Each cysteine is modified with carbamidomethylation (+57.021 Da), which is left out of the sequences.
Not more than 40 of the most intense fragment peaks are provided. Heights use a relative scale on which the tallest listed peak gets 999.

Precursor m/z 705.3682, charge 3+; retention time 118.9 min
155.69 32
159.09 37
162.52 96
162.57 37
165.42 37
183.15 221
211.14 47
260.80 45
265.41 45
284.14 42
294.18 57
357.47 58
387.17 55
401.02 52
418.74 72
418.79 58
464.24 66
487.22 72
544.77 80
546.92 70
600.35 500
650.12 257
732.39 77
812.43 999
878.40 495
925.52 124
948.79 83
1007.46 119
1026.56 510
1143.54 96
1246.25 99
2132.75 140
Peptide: DRDTKFDPLTLPDGPWLK
Est. probability: 0.90
Formula: C97H148N24O29; Cleavages seen: 6 of 17; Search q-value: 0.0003; Residues the ladder does not order: D1-D3, T4-D7, P8-L9, P12-D13, G14-K18
Fragment matches: y7 812.43, y9 1026.56, y5 600.35, b7 878.40, PL-CO internal 183.15, y8 925.52, b9 2+ 544.77, b3 387.17, PL internal 211.14, PW internal 284.14, immonium W 159.09

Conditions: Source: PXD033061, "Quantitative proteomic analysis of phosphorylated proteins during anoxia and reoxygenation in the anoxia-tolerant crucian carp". organism=Carassius carassius. Experimental condition: material: brain; extract: phosphopeptides (TiO2 enrichment). Peptides were produced with trypsin as the protease. Instrument = Q Exactive.